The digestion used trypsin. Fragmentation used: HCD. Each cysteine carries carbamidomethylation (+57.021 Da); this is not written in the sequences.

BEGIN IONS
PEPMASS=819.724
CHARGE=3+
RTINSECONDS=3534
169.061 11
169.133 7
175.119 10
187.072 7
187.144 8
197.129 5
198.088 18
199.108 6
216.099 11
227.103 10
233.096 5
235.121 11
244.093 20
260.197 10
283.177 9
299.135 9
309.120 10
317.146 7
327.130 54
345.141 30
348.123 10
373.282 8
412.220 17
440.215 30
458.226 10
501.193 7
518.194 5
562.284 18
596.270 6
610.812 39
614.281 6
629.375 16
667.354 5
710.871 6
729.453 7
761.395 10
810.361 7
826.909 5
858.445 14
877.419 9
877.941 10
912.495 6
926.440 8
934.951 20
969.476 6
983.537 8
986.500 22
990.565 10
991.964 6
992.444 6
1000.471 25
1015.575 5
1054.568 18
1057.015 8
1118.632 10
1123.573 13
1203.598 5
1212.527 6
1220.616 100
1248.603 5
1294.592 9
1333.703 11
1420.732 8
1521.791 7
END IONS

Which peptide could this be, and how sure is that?
[Acetyl]-SGGTIMDTMTSLPHQNDQNVIR, firm

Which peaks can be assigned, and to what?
{"175.119": "y1 +R", "629.375": "y5", "858.445": "y7 +ND", "986.500": "y8 +Q", "1123.573": "y9 +H", "562.284": "y9++", "1220.616": "y10 +P", "610.812": "y10++", "1333.703": "y11 +L", "667.354": "y11++", "1420.732": "y12 +S", "710.871": "y12++", "1521.791": "y13 +T", "761.395": "y13++", "826.909": "y14++ +M", "934.951": "y16++ +DT", "1000.471": "y17++ +M", "1057.015": "y18++ +I", "187.072": "b2 +[Acetyl]-SG", "244.093": "b3 +G", "345.141": "b4 +T", "458.226": "b5 +I", "969.476": "y8-NH3", "1203.598": "y10-NH3", "926.440": "y16-NH3++", "991.964": "y17-NH3++", "169.061": "b2-H2O", "327.130": "b4-H2O", "440.215": "b5-H2O", "216.099": "a3", "317.146": "a4", "233.096": "internal TM", "235.121": "internal PH", "348.123": "internal MDT"}

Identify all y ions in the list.
y1, y5, y7, y8, y9, y10, y11, y12, y13, y14, y16, y17 and y18.

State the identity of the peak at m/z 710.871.
It is y12++ at m/z 710.871: the last 12 residues (SLPHQNDQNVIR), charge 2+.

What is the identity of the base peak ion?
The signal at m/z 1220.616 corresponds to y10, namely the last 10 residues (PHQNDQNVIR), charge 1+.